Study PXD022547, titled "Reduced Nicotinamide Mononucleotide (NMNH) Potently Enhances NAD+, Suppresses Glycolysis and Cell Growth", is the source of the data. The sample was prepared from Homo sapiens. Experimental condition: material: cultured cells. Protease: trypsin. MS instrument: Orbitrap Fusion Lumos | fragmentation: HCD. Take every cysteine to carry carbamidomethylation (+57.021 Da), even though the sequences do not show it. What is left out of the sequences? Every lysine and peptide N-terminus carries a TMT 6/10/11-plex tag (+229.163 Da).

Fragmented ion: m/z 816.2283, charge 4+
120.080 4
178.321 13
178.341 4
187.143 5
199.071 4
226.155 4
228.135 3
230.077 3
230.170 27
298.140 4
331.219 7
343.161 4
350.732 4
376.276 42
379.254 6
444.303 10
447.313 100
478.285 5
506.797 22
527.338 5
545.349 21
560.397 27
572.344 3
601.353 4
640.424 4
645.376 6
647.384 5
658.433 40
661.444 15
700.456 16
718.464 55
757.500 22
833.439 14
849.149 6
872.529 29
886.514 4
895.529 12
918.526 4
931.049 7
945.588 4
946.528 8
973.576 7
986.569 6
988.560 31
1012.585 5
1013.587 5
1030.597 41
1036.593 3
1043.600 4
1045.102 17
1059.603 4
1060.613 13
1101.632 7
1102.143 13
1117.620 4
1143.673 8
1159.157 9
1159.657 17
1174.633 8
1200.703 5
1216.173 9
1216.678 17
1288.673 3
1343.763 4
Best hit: TLTIVDTGIGMTKADLIN(deam)NLGTIAK, probability 0.50; else TLTLVDTGIGMTKADLIN(deam)NLGTIAK, probability 0.50
Precursor neutral mass: 3260.884 Da
Annotated peaks for the leading candidate: 447.31 = y2, 718.46 = y5, 376.28 = y1, 1030.60 = b8, 658.43 = b4, 988.56 = b15^2, 872.53 = b6, 560.40 = y3, 230.17 = intact tag, 757.50 = b5, 545.35 = b3, 1159.66 = b18^2 iso1, 1216.68 = b19^2 iso1, 1045.10 = b16^2, 700.46 = y5-H2O, 661.44 = y4, 1060.61 = y8, 895.53 = b13^2, 444.30 = b2, 1216.17 = b19^2, 1159.16 = b18^2, 1143.67 = b9, 931.05 = b14^2, 973.58 = b7, 331.22 = b1, 645.38 = TKAD internal, 527.34 = b3-H2O, 1013.59 = b8-H2O iso1, 1012.59 = b8-H2O, 1200.70 = b10, 350.73 = y5-H2O^2, 945.59 = y7, 343.16 = IN(deam)N internal, 640.42 = b4-H2O, 1043.60 = y8-NH3, 228.14 = NL internal, 230.08 = N(deam)N internal, 1036.59 = b16-NH3^2